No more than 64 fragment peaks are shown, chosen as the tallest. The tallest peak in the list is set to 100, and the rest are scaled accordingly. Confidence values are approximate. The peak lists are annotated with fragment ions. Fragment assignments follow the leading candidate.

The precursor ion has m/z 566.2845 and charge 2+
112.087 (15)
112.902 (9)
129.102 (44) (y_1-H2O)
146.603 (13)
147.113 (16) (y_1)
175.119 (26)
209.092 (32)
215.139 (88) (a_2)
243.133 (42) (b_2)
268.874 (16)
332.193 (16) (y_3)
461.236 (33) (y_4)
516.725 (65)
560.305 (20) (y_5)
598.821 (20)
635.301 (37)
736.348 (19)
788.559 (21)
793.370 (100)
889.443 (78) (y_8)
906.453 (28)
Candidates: {"LESNQVEANK": "99%"}
Mods: none
Theoretical neutral mass: 1130.5568 Da
Intensity explained: 46%
Backbone bonds with an ion: 5 of 9
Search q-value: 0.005
Neutral mass: 1130.554 Da
Order not fixed by the main ion series: L1-E2, S3-Q5, A8-N9

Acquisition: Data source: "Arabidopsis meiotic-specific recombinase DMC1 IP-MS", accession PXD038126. In terms of species, the sample is from Arabidopsis thaliana. The study searched for regulators of the meiotic recombinase DMC1 stability in Arabidopsis by anti-FLAG immunoprecipitation-mass spectrometry of DMC1-FLAG transgenic plants, with empty-vector (FLAG) plants used to remove background interactors. Candidate interactors were analysed for GO enrichment and DMC1 ubiquitination sites were mapped. Conditions of this sample: treatment: anti-FLAG immunoprecipitation. The peptides come from proteins digested with trypsin. Instrument = Orbitrap Fusion Lumos; fragmentation = HCD.